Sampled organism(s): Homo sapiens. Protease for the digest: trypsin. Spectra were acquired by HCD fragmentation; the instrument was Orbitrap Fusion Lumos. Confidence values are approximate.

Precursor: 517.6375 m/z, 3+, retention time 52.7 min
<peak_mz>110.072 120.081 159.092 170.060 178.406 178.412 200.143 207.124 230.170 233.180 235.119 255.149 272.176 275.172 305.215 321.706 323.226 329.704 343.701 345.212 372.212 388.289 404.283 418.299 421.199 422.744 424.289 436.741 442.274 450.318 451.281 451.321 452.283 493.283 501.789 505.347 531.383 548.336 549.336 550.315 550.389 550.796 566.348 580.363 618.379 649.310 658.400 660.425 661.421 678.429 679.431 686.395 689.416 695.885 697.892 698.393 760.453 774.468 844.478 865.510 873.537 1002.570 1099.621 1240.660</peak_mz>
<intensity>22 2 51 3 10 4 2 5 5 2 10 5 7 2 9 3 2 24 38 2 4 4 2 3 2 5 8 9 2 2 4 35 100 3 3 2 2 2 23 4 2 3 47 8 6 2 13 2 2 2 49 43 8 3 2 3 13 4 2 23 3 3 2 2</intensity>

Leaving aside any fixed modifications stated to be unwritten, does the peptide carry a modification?
Affirmative: a TMTpro tag on the N-terminus and a TMTpro tag on K7.

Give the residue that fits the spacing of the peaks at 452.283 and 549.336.
The spacing of 97.053 matches proline (P), whose residue mass is 97.053.

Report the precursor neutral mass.
Computed: 1549.891 Da. Method: (m/z − 1.00728) × 3.

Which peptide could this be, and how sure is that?
1) [TMTpro]-FPHWLDK[TMTpro] (secure)

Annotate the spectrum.
imm H	110.072
imm F	120.081
imm W	159.092
int PH-CO	207.124
int PH	235.119
whole tag	305.215
b3²⁺	343.701
int PHW	421.199
a1	424.289
b4²⁺	436.741
y1	451.321
b1	452.283
b5²⁺	493.283
y5²⁺	501.789
y2-H2O	548.336
b2	549.336
y6²⁺	550.315
b6²⁺	550.796
y2	566.348
int PHWLD	649.310
a3	658.400
y3-H2O	661.421
y3	679.431
b3	686.395
y4	865.510
y5	1002.570
y6	1099.621